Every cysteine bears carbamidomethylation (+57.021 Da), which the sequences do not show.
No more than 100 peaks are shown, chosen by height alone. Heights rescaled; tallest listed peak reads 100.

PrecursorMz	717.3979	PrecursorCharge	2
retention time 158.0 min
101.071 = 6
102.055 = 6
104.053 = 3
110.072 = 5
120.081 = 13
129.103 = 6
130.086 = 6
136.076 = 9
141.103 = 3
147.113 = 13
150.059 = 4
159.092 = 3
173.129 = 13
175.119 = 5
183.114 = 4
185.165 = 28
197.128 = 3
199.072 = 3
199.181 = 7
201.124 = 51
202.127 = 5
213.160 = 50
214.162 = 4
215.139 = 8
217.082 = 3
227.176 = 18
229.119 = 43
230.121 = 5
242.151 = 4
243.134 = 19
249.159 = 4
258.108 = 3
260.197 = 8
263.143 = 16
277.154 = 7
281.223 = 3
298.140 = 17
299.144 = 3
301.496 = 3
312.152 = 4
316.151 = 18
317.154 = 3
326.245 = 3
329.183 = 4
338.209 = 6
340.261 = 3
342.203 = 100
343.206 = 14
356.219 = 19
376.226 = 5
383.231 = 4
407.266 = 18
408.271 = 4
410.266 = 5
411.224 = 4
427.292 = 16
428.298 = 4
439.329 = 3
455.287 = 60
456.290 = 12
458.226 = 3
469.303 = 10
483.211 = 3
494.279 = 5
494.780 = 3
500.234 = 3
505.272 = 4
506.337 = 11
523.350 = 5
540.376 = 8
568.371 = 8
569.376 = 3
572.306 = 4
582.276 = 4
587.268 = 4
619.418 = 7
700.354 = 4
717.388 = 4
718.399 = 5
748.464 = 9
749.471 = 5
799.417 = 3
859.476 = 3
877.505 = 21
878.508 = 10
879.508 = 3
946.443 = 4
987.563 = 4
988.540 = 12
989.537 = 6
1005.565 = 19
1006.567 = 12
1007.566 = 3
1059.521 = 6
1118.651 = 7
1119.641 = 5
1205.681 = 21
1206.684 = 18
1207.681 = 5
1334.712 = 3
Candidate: VESLQEEIVFLK
Posterior probability: 0.99
Molecular formula: C66H108N14O21; Error: -0.1 ppm; Bonds covered: 11 of 11
Fragment assignments: 147.113: y1+, 260.197: y2+, 407.266: y3+, 506.337: y4+, 619.418: y5+, 748.464: y6+, 877.505: y7+, 1005.565: y8+, 1118.651: y9+, 1205.681: y10+, 1334.712: y11+, 229.119: b2+, 316.151: b3+, 129.103: y1-H2O+, 130.086: y1-NH3+, 988.540: y8-NH3+, 494.279: y8-H2O++, 298.140: b3-H2O+, 411.224: b4-H2O+, 201.124: a2+, 329.183: int SLQ, 342.203: int EIV, 458.226: int ESLQ, 500.234: int LQEE, 101.071: Imm-Q, 102.055: Imm-E, 120.081: Imm-F, 202.127: a2+ 13C, 230.121: b2+ 13C, 299.144: b3-H2O+ 13C, 317.154: b3+ 13C, 343.206: int EIV 13C, 408.271: y3+ 13C, 494.780: y8-H2O++ 13C, 749.471: y6+ 13C, 878.508: y7+ 13C, 879.508: y7+ 13C2, 989.537: y8-NH3+ 13C, 1006.567: y8+ 13C, 1007.566: y8+ 13C2, 1206.684: y10+ 13C, 1207.681: y10+ 13C2

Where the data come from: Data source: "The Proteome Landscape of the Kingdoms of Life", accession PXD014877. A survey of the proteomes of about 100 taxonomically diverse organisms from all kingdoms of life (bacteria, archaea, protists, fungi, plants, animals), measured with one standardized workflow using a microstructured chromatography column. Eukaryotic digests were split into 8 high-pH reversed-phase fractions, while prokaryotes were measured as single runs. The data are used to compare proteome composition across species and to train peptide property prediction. Conditions of this sample: organism: Gallus gallus; fraction: high-pH fraction 7. Cleaved with trypsin. Mass spectrometer: Q Exactive. Fragmentation method: HCD.